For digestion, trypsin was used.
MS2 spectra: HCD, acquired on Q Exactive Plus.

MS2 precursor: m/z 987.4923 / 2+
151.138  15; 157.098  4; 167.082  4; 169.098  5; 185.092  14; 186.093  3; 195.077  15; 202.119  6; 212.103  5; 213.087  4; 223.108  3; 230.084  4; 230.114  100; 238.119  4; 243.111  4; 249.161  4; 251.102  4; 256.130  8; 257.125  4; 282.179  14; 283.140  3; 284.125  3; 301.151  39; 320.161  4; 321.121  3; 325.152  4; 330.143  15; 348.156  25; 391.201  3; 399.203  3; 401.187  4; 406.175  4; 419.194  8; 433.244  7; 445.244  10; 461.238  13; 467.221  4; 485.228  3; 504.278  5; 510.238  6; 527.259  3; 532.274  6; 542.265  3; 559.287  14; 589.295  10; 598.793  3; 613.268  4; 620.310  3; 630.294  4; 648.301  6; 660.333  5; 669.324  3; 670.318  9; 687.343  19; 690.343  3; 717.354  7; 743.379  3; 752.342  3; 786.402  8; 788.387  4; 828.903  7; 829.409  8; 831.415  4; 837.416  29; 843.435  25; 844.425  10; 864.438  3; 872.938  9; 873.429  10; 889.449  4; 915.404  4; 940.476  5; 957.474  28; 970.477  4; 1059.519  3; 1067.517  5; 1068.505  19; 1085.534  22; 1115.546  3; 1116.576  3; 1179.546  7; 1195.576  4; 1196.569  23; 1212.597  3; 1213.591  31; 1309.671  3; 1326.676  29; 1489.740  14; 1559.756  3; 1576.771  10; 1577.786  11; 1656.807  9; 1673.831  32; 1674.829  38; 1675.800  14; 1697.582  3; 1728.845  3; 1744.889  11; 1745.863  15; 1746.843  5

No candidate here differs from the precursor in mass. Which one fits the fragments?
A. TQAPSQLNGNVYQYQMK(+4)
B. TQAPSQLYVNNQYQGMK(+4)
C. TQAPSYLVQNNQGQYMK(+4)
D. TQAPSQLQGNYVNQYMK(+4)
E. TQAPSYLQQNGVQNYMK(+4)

E: TQAPSYLQQNGVQNYMK(+4). Matching b and y ions: 12 for A, 13 for B, 15 for C, 14 for D and 20 for E.

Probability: 99%
Peaks accounted for: b2 at 230.114, b3 at 301.151, y14 M+1 at 1674.829, y14 at 1673.831, y10 at 1213.591, y14^2+ at 837.416, y11 at 1326.676, y8 at 957.474, internal PSY at 348.156, y7 at 843.435, y10-NH3 at 1196.569, y9 at 1085.534, y5 at 687.343, y9-NH3 at 1068.505, y1 at 151.138, internal PSY-H2O at 330.143, y12 at 1489.740, internal PS at 185.092, y4 at 559.287, y2 at 282.179, internal PSYL at 461.238, y13 M+1 at 1577.786, y3 at 445.244, internal PSYLQ at 589.295, y13 at 1576.771, y14-NH3 at 1656.807, y15^2+ at 872.938, y5-NH3 at 670.318, y6 at 786.402, y14-NH3^2+ M+1 at 829.409, internal APS at 256.130, internal APSY at 419.194, internal PSYLQQ at 717.354, y14-NH3^2+ at 828.903, b6 at 648.301, a2 at 202.119, internal AP at 169.098, b2-H2O at 212.103, internal PS-H2O at 167.082, internal GV at 157.098, b6-H2O at 630.294, internal APS-H2O at 238.119, b5-H2O at 467.221, internal QN at 243.111, internal QNY at 406.175, internal QQ at 257.125, b2-NH3 at 213.087, b8 at 889.449, internal SY at 251.102, y13-NH3 at 1559.756, b7-H2O at 743.379, b3-H2O at 283.140, b3-NH3 at 284.125, y4-NH3 at 542.265, y10-NH3^2+ at 598.793, internal SY-CO at 223.108